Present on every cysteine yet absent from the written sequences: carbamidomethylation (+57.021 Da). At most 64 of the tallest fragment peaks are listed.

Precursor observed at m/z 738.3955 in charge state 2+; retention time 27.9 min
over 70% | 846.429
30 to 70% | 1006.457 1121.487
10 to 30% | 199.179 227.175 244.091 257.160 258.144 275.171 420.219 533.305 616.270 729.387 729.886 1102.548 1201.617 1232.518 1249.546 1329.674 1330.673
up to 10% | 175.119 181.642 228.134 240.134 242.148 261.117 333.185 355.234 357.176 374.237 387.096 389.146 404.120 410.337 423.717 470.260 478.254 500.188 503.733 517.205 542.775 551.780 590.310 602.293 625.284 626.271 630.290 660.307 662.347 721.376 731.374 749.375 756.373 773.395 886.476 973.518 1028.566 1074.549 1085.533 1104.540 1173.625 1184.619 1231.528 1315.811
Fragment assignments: 275.171 -> y2 +QK, 374.237 -> y3 +V, 590.310 -> y5 +SE, 1028.566 -> y9, 660.307 -> b5, 773.395 -> b6 +I, 886.476 -> b7 +I, 973.518 -> b8 +S, 1102.548 -> b9 +E, 551.780 -> b9++, 1201.617 -> b10 +V, 1329.674 -> b11 +Q, 257.160 -> y2-H2O, 258.144 -> y2-NH3, 756.373 -> b6-NH3, 478.254 -> b8-H2O++, 1085.533 -> b9-NH3, 542.775 -> b9-H2O++, 1074.549 -> a9, 1173.625 -> a10, 729.387 -> prec-H2O++, 729.886 -> prec-NH3++, 357.176 -> internal EVQ, 1330.673 -> b11 M+1
Assignment: QYRPDIISEVQK (0.99)
Modified residues: none
Chemical formula: C65H106N18O21
Calculated monoisotopic mass: 1474.7780 Da
Precursor error: -1.0 ppm
Bond coverage: 8 of 11
Taxon: Saccharomyces cerevisiae
Order not fixed by the main ion series: Q1-R3, P4-D5
Probable co-eluting peptide: LLQDCPSELSSAR (2+, m/z 738.36): 175.119 -> y1, 227.175 -> b2, 333.185 -> y3, 355.234 -> b3, 420.219 -> y4, 470.260 -> b4, 533.305 -> y5, 630.290 -> b5, 662.347 -> y6, 749.375 -> y7, 846.429 -> y8, 1006.457 -> y9, 1121.487 -> y10, 1249.546 -> y11

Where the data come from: Material from Saccharomyces cerevisiae was analysed. Experimental condition: strain: BY4741; material: isolated vacuoles; genotype: vps35 deletion; time: stationary phase. Cleavage enzyme: trypsin. Spectra from Orbitrap Eclipse, fragmentation method HCD.